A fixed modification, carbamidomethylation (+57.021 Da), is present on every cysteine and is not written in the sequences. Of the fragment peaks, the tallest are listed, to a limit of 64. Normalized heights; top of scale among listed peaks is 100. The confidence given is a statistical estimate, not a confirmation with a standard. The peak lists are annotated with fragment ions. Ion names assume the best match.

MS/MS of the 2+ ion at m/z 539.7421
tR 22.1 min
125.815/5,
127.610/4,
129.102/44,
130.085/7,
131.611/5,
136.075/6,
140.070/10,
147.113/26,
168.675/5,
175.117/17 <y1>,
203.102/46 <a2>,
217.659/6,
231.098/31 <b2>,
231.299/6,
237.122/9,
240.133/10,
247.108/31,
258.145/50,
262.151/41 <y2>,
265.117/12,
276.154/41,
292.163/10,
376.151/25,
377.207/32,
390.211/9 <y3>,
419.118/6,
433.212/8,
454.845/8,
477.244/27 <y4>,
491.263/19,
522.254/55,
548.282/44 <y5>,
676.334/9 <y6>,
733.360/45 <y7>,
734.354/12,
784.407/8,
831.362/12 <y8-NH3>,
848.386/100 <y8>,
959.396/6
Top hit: TEDGQASQSR
Assignment confidence: 0.99
Mods: none
Formula: C40H67N15O20
Share of listed intensity explained: 45%
Protein's organism: Homo sapiens
Precursor neutral mass: 1077.470 Da

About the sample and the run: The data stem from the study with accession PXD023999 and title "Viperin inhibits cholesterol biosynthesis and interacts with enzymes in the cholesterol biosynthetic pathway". The sample is from Homo sapiens. Experimental condition: strain: HEK293T; material: cells; genotype: 3x-FLAG-viperin overexpression; treatment: anti-FLAG pull-down; extract: anti-FLAG immunoprecipitation. Digestion of the proteins employed trypsin. Fragmentation: HCD; instrument: Orbitrap Fusion.